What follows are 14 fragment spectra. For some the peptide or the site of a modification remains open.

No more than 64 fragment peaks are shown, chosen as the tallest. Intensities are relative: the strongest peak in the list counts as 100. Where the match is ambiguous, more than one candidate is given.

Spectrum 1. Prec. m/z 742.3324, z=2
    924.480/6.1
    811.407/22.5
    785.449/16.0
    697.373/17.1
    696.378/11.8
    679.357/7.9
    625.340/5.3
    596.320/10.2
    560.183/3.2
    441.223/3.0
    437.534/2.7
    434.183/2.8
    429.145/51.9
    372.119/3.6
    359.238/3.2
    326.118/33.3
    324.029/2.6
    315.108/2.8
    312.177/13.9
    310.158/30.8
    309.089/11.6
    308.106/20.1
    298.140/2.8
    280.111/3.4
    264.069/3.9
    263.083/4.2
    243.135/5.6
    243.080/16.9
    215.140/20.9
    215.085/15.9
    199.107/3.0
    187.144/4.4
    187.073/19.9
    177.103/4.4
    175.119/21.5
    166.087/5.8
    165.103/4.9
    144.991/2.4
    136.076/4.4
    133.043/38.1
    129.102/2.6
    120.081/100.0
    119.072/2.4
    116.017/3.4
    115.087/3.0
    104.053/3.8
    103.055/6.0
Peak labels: 175.12 -> y1 +R, 312.18 -> y2 +H, 441.22 -> y3 +E, 625.34 -> y5 +AL, 696.38 -> y6 +A, 811.41 -> y7 +D, 924.48 -> y8 +I, 243.08 -> b2 +C(pyrocam)V, 372.12 -> b3 +E, 429.15 -> b4 +G, 560.18 -> b5 +M, 679.36 -> y6-NH3, 116.02 -> a1, 215.09 -> a2, 104.05 -> imm M
Matches:
- C(pyrocam)VEGMIDAALEHR - weak, 40%

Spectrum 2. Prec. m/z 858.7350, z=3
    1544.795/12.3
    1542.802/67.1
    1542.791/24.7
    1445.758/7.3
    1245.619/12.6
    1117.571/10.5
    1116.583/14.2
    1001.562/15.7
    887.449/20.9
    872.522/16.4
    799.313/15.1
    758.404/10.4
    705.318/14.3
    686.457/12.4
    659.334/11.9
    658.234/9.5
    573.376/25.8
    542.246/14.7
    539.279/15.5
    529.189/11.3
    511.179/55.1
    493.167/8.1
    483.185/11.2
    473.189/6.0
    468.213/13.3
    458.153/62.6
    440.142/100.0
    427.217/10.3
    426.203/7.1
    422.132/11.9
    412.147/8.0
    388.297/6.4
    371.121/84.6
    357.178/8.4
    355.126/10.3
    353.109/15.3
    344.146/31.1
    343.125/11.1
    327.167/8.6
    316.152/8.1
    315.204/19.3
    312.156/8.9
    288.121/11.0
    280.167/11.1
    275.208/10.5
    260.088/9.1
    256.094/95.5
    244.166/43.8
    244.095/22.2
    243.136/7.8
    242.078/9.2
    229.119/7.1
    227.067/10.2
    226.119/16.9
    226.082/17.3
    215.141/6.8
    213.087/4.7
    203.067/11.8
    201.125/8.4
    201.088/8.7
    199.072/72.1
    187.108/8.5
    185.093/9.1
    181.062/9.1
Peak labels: 275.21 -> y2 +KK, 388.30 -> y3 +L, 573.38 -> y5 +GQ, 686.46 -> y6 +I, 872.52 -> y8 +GE, 1001.56 -> y9 +E, 1116.58 -> y10 +D, 1445.76 -> y13 +SLE, 1542.80 -> y14 +P, 199.07 -> b2 +TN(-nh3), 256.09 -> b3 +G, 371.12 -> b4 +D, 458.15 -> b5 +S, 529.19 -> b6 +A, 658.23 -> b7 +E, 181.06 -> b2-H2O, 353.11 -> b4-H2O, 440.14 -> b5-H2O, 511.18 -> b6-H2O, 343.13 -> a4, 185.09 -> int. PS, 201.09 -> int. AE, 201.13 -> int. SL, 203.07 -> int. DS, 215.14 -> int. LE-CO, 242.08 -> int. GDS-H2O, 243.14 -> int. LE, 260.09 -> int. GDS, 288.12 -> int. SAE, 357.18 -> int. GEIG, 427.22 -> int. PSLE, 542.25 -> int. PSLED
Matches:
- TN(-nh3)GDSAESSSLPSLEDEGEIGQLKK - moderate, 75%

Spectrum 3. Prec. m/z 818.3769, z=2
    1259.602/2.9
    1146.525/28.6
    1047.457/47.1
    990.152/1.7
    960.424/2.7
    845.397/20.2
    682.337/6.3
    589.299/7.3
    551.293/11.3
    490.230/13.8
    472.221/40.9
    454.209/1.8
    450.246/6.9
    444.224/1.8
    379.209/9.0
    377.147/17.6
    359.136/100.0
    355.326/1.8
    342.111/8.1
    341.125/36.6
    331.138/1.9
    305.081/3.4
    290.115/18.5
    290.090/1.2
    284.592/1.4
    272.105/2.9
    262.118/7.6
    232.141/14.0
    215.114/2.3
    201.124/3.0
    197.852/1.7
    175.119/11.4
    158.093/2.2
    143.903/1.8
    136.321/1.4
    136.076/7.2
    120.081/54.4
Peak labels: 175.12 -> y1 +R, 232.14 -> y2 +G, 379.21 -> y3 +F, 450.25 -> y4 +A, 551.29 -> y5 +T, 682.34 -> y6 +M, 845.40 -> y7 +Y, 960.42 -> y8 +D, 1047.46 -> y9 +S, 1146.53 -> y10 +V, 1259.60 -> y11 +L, 290.12 -> b2 +(fo)-NF, 377.15 -> b3 +S, 490.23 -> b4 +L, 589.30 -> b5 +V, 158.09 -> y1-NH3, 215.11 -> y2-NH3, 272.11 -> b2-H2O, 359.14 -> b3-H2O, 472.22 -> b4-H2O, 262.12 -> a2, 201.12 -> int. SL, 120.08 -> imm F, 136.08 -> imm Y
Matches:
- (fo)-NFSLVSDYMTAFGR - strong, 90%

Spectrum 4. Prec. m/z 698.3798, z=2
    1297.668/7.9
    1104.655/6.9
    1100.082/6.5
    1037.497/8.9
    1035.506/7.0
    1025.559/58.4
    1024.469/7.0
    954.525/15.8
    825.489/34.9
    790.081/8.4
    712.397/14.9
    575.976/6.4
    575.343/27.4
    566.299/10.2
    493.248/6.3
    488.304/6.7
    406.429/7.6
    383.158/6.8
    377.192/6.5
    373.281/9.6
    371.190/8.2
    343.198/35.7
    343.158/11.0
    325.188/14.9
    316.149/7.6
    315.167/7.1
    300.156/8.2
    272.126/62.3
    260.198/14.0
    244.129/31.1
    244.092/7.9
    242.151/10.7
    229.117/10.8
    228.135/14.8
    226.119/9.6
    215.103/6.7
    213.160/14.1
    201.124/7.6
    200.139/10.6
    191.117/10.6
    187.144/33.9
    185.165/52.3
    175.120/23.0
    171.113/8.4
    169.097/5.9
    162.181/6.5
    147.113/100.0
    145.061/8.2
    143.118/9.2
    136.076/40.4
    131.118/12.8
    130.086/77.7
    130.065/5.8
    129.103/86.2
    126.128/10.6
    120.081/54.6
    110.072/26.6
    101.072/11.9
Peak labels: 147.11 -> y1 +K, 260.20 -> y2 +I, 373.28 -> y3 +L, 488.30 -> y4 +D, 575.34 -> y5 +S, 712.40 -> y6 +H, 825.49 -> y7 +L, 954.53 -> y8 +E, 1025.56 -> y9 +A, 215.10 -> b2 +VN(deam), 272.13 -> b3 +G, 371.19 -> b4 +V, 129.10 -> y1-H2O, 130.09 -> y1-NH3, 244.13 -> a3, 343.20 -> a4, 143.12 -> int. VA-CO, 171.11 -> int. VA, 201.12 -> int. DL-CO, 228.14 -> int. GVA, 229.12 -> int. DL, 300.16 -> int. VAE, 316.15 -> int. SDL, 110.07 -> imm H
Matches:
- VN(deam)GVAELHSDLIK - very strong, 98%

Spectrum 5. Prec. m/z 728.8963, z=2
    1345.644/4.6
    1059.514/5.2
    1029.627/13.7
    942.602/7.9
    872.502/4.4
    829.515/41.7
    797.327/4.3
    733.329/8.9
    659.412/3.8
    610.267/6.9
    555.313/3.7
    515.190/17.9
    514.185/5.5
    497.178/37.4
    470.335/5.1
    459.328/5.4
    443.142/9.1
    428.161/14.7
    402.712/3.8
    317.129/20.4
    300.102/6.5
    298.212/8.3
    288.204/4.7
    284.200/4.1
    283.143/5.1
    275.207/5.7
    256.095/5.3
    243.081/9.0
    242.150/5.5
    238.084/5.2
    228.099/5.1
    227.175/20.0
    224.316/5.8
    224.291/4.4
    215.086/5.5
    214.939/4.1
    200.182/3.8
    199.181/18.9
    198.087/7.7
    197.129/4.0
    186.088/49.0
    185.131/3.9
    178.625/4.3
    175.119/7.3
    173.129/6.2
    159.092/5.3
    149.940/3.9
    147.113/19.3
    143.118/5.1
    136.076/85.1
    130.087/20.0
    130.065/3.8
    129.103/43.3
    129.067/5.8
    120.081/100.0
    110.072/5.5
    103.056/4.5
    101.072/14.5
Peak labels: 147.11 -> y1 +K, 275.21 -> y2 +K, 459.33 -> y4 +AL, 659.41 -> y6 +AE, 829.52 -> y8 +VA, 942.60 -> y9 +I, 1029.63 -> y10 +S, 243.08 -> b2 +C(pyrocam)V, 300.10 -> b3 +G, 428.16 -> b4 +Q, 515.19 -> b5 +S, 129.10 -> y1-H2O, 130.09 -> y1-NH3, 497.18 -> b5-H2O, 610.27 -> b6-H2O, 215.09 -> a2, 242.15 -> int. VAA, 101.07 -> imm Q
Matches:
- C(pyrocam)VGQSIVAAEALKK - moderate, 75%

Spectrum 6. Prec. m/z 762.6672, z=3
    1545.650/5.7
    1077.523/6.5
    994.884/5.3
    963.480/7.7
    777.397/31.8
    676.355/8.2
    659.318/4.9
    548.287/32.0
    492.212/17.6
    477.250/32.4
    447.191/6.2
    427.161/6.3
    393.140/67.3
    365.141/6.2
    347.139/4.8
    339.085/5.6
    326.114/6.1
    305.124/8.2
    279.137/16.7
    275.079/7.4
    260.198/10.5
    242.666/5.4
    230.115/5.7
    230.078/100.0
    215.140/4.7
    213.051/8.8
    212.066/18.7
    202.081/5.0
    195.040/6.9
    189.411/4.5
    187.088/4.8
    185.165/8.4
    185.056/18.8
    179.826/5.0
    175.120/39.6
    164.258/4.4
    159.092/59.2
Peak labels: 260.20 -> y2 +LK, 477.25 -> y4 +GC(cam), 548.29 -> y5 +A, 676.36 -> y6 +Q, 777.40 -> y7 +T, 963.48 -> y8 +W, 1077.52 -> y10 +GG, 230.08 -> b2 +DN, 393.14 -> b3 +Y, 492.21 -> b4 +V, 659.32 -> y6-NH3, 212.07 -> b2-H2O, 213.05 -> b2-NH3, 202.08 -> a2, 365.14 -> a3, 230.12 -> int. TQ, 159.09 -> imm W
Matches:
- DNYVLC(cam)NN(deam)GGTGGWTQAGC(cam)LK - moderate, 75%
- DNYVLC(cam)N(deam)NGGTGGWTQAGC(cam)LK - very weak, 15%

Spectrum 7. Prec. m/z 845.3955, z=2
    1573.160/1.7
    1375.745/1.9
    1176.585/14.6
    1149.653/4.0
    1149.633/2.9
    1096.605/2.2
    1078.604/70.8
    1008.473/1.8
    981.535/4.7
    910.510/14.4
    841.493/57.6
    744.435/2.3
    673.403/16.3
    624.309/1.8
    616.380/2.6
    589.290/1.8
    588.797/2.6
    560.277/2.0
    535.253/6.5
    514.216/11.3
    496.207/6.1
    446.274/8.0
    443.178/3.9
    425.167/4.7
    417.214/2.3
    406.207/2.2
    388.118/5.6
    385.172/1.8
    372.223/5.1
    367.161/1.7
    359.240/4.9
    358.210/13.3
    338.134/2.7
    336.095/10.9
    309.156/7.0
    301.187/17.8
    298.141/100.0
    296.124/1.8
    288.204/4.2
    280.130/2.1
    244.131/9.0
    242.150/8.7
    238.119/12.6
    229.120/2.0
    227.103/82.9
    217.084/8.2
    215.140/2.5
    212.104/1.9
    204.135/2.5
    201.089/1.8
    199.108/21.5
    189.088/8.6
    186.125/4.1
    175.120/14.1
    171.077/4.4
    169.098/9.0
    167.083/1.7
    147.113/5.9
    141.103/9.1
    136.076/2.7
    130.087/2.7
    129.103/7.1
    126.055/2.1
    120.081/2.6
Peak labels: 175.12 -> y1 +R, 288.20 -> y2 +L, 359.24 -> y3 +A, 446.27 -> y4 +S, 616.38 -> y6 +GI, 673.40 -> y7 +G, 744.44 -> y8 +A, 841.49 -> y9 +P, 1176.59 -> y12 +PAS(ph), 588.80 -> y12++, 624.31 -> y13++ +A, 217.08 -> b2 +SE, 443.18 -> b4 +PE, 514.22 -> b5 +A, 910.51 -> y10-H3PO4, 1078.60 -> y12-H3PO4, 1149.63 -> y13-H3PO4, 1375.75 -> y15-H3PO4, 296.12 -> b3-H2O, 425.17 -> b4-H2O, 496.21 -> b5-H2O, 189.09 -> a2, 141.10 -> int. AP-CO, 169.10 -> int. AP, 199.11 -> int. EP-CO, 201.09 -> int. EA, 227.10 -> int. EP, 280.13 -> int. PEA-H2O, 298.14 -> int. PEA, 336.10 -> int. PAS(ph)
Matches:
- SEPEAPAS(ph)PAGGISALR - very strong, 99%

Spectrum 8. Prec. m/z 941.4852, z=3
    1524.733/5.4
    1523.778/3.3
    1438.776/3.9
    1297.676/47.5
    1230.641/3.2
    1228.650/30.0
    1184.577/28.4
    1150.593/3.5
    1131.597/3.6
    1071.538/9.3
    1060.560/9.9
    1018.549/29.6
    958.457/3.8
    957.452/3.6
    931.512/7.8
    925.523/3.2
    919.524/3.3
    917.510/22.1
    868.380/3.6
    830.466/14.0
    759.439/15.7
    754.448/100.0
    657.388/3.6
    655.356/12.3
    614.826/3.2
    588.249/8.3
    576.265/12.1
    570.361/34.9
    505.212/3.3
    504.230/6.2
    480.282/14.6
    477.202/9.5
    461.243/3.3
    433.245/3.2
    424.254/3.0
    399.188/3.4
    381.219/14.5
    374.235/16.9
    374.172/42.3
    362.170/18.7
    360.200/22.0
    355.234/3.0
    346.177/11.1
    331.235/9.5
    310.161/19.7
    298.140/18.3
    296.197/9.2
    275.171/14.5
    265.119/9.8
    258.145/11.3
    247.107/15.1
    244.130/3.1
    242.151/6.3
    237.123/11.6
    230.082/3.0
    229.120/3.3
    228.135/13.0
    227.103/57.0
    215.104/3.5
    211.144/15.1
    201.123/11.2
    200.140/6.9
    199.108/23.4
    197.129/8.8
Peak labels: 275.17 -> y2 +QK, 374.24 -> y3 +V, 570.36 -> y5 +PV, 657.39 -> y6 +S, 754.45 -> y7 +P, 917.51 -> y8 +Y, 1018.55 -> y9 +T, 242.15 -> b3 +AGL, 655.36 -> b6 +YLH, 957.45 -> b9 +GMN, 1184.58 -> b11 +LN, 1297.68 -> b12 +L, 1523.78 -> b14 +PE, 258.15 -> y2-NH3, 1131.60 -> y10-H2O, 296.20 -> int. PVV, 362.17 -> int. TYP, 374.17 -> int. PEF, 424.25 -> int. PVVQ, 480.28 -> int. PSPVV, 505.21 -> int. PEFM, 958.46 -> b9 isotope
Matches:
- AGLYLHGMNLNLPEFMTYPSPVVQK with an M+3 precursor - very strong, 99%

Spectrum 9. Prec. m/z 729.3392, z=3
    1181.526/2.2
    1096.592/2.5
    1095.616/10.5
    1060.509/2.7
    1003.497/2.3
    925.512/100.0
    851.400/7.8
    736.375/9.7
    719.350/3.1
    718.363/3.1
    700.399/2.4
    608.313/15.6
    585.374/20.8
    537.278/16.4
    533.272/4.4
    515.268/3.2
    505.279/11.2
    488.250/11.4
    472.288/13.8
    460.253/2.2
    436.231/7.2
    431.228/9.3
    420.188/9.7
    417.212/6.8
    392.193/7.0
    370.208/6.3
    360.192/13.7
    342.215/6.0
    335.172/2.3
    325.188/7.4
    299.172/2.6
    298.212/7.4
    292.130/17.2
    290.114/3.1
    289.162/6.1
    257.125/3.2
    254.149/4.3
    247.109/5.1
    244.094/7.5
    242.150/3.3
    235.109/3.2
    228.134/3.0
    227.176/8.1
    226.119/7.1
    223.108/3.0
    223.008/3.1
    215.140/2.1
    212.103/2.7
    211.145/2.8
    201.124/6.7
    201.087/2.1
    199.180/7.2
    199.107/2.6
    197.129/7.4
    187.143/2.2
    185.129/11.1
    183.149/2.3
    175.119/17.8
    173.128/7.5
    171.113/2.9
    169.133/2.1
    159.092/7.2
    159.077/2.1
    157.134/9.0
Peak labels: 175.12 -> y1 +R, 289.16 -> y2 +N, 436.23 -> y3 +F, 537.28 -> y4 +T, 608.31 -> y5 +A, 736.38 -> y6 +Q, 851.40 -> y7 +D, 1181.53 -> y10 +SDQ, 185.13 -> b2 +IA, 718.36 -> y6-H2O, 719.35 -> y6-NH3, 325.19 -> b4-H2O, 157.13 -> a2
Matches:
- IAASAN(deam)FSLESDQDQATFNR - strong, 85%

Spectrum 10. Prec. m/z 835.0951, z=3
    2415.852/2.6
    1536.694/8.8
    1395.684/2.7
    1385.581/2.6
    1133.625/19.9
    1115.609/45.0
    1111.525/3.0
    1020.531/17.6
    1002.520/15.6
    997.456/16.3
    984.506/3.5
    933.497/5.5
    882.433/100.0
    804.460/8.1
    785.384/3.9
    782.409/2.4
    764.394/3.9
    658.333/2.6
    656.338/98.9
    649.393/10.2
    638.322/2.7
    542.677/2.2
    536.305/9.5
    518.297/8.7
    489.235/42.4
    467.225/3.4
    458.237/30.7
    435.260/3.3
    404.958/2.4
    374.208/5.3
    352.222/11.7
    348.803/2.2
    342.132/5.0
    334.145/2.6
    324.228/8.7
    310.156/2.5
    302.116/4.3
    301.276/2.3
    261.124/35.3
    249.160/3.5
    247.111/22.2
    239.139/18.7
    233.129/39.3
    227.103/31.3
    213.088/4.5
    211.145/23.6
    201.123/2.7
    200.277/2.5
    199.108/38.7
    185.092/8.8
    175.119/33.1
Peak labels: 175.12 -> y1 +R, 458.24 -> y4 +PAD, 656.34 -> y6 +PT, 785.38 -> y7 +E, 882.43 -> y8 +P, 997.46 -> y9 +D, 239.14 -> b2 +(fo)-PL, 352.22 -> b3 +I, 804.46 -> b7, 933.50 -> b8 +E, 1020.53 -> b9 +S, 1133.63 -> b10 +L, 638.32 -> y6-H2O, 435.26 -> b4-H2O, 536.31 -> b5-H2O, 649.39 -> b6-H2O, 1002.52 -> b9-H2O, 1115.61 -> b10-H2O, 211.15 -> a2, 324.23 -> a3, 185.09 -> int. DP-CO, 199.11 -> int. PT, 201.12 -> int. SL, 213.09 -> int. DP, 227.10 -> int. PE, 233.13 -> int. PY-CO, 261.12 -> int. PY, 342.13 -> int. DPE, 374.21 -> int. LPY, 467.23 -> int. IHES, 489.24 -> int. PYID
Matches:
- (fo)-PLITTIHESLPYIDPEPTPADR - moderate, 70%
- PLIT(fo)TIHESLPYIDPEPTPADR - very weak, 10%

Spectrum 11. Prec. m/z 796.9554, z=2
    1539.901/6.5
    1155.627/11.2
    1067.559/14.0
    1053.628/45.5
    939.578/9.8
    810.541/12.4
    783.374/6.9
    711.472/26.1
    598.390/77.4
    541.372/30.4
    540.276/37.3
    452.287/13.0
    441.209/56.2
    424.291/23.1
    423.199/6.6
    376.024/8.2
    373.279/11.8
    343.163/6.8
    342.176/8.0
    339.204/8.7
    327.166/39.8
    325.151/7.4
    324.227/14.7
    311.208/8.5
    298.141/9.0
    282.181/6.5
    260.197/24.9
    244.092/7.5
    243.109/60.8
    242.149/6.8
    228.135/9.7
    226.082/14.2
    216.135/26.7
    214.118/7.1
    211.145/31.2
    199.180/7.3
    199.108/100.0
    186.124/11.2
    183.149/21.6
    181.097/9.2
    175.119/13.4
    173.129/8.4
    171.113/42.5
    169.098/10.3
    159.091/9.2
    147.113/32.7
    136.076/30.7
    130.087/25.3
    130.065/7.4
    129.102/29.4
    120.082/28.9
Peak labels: 147.11 -> y1 +K, 260.20 -> y2 +I, 373.28 -> y3 +L, 541.37 -> y5 +PA, 598.39 -> y6 +G, 711.47 -> y7 +I, 810.54 -> y8 +V, 939.58 -> y9 +E, 1053.63 -> y10 +N, 199.11 -> b2 +(fo)-AV, 327.17 -> b3 +Q, 441.21 -> b4 +N, 540.28 -> b5 +V, 783.37 -> b7 +NE, 129.10 -> y1-H2O, 130.09 -> y1-NH3, 181.10 -> b2-H2O, 423.20 -> b4-H2O, 171.11 -> a2, 169.10 -> int. PA, 186.12 -> int. NV-CO, 214.12 -> int. NV, 226.08 -> int. NE-H2O, 228.14 -> int. VQ, 243.11 -> int. QN, 244.09 -> int. NE, 282.18 -> int. PAL, 325.15 -> int. VNE-H2O, 339.20 -> int. IGPA, 342.18 -> int. VQN, 343.16 -> int. VNE
Matches:
- (fo)-AVQNVNEVIGPALIK - strong, 90%

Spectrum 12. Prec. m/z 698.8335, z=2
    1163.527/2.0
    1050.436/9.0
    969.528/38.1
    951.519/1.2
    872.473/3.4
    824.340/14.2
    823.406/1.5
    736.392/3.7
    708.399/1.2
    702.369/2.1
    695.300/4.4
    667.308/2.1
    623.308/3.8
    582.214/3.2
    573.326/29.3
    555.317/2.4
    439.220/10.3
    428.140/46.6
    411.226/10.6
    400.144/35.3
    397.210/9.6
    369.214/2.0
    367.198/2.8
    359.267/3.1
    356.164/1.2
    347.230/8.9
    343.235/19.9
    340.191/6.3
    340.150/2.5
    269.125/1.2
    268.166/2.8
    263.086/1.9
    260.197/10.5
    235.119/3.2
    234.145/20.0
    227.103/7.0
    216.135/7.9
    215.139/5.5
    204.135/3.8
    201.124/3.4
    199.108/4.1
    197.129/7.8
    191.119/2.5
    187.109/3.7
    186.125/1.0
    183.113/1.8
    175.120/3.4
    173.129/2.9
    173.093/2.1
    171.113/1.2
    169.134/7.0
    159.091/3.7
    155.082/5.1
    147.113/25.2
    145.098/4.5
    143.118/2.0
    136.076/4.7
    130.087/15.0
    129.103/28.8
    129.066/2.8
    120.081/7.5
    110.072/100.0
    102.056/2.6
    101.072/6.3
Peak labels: 147.11 -> y1 +K, 234.15 -> y2 +S, 347.23 -> y3 +L, 573.33 -> y5 +PE, 702.37 -> y6 +E, 872.47 -> y8 +GL, 969.53 -> y9 +P, 428.14 -> b3 +C(pyrocam)FH, 582.21 -> b5 +PG, 695.30 -> b6 +L, 824.34 -> b7 +E, 1050.44 -> b9 +PE, 1163.53 -> b10 +L, 129.10 -> y1-H2O, 130.09 -> y1-NH3, 216.14 -> y2-H2O, 555.32 -> y5-H2O, 951.52 -> y9-H2O, 263.09 -> a2, 400.14 -> a3, 667.31 -> a6, 143.12 -> int. GL-CO, 155.08 -> int. PG, 171.11 -> int. GL, 173.13 -> int. LS-CO, 183.11 -> int. LS-H2O, 199.11 -> int. EP-CO, 201.12 -> int. LS, 227.10 -> int. EP, 235.12 -> int. HP, 268.17 -> int. PGL, 340.19 -> int. LEP, 397.21 -> int. PGLE, 623.31 -> int. PGLEPE, 102.06 -> imm E, 110.07 -> imm H, 120.08 -> imm F
Matches:
- C(pyrocam)FHPGLEPELSK - moderate, 70%

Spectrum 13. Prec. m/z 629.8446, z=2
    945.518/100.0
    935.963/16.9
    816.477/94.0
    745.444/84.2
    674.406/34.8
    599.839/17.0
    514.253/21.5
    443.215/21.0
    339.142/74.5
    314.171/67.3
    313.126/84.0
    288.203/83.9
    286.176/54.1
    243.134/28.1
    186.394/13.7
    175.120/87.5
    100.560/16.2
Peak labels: 175.12 -> y1 +R, 288.20 -> y2 +L, 674.41 -> y5 +C(cam)LL, 745.44 -> y6 +A, 816.48 -> y7 +A, 945.52 -> y8 +E, 314.17 -> b3 +(fo)-TAI, 443.22 -> b4 +E, 514.25 -> b5 +A, 286.18 -> a3, 243.13 -> int. IE
Matches:
- (fo)-TAIEAAC(cam)LLLR - strong, 90%

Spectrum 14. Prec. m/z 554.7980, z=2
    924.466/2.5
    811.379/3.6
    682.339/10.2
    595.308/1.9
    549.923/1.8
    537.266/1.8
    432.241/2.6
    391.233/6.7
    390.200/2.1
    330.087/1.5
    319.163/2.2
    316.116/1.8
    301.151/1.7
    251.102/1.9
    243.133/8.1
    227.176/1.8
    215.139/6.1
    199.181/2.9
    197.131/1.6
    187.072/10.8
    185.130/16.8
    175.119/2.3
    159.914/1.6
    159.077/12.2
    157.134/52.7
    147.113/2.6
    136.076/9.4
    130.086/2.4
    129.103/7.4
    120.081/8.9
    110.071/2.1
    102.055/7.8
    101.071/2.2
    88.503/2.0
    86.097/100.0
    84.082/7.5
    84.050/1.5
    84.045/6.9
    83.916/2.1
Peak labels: 147.11 -> y1 +K, 319.16 -> y3 +S(fo)G, 432.24 -> y4 +L, 595.31 -> y5 +Y, 682.34 -> y6 +S, 811.38 -> y7 +E, 924.47 -> y8 +I, 185.13 -> b2 +AI, 129.10 -> y1-H2O, 130.09 -> y1-NH3, 301.15 -> y3-H2O, 157.13 -> a2, 199.18 -> int. II-CO, 215.14 -> int. IE-CO, 227.18 -> int. II, 243.13 -> int. IE, 251.10 -> int. SY, 84.05 -> imm E-H2O, 84.08 -> imm K-NH3, 86.10 -> imm L/I, 102.06 -> imm E, 136.08 -> imm Y
Matches:
- AIIESYLS(fo)GK - strong, 90%

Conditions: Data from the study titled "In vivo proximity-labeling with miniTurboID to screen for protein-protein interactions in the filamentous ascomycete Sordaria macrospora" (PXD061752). Sample from Sordaria macrospora. Proximity labeling (BioID) with a smaller miniTurboID biotin ligase was tested in the filamentous fungus Sordaria macrospora, using the STRIPAK interactor SCI1 as bait. Strains expressing SCI1-TurboID, SCI1-miniTurboID (complementing a sci1 deletion) or free TurboID (control) were grown in three biological replicates, and biotinylated proteins were enriched and identified by label-free LC-MS. Mycelium grown 3 days in BMM, biotin pulse; lysis, Strep-Tactin affinity capture of biotinylated proteins, SDS-PAGE, in-gel trypsin digestion, C18 StageTips; nanoLC C18 on Q Exactive HF, data-dependent top10 HCD; MaxQuant LFQ. The protease used was trypsin. Spectra were acquired on Q Exactive HF. Multiply charged fragments may be listed at their singly charged m/z, since the data were charge-deconvoluted.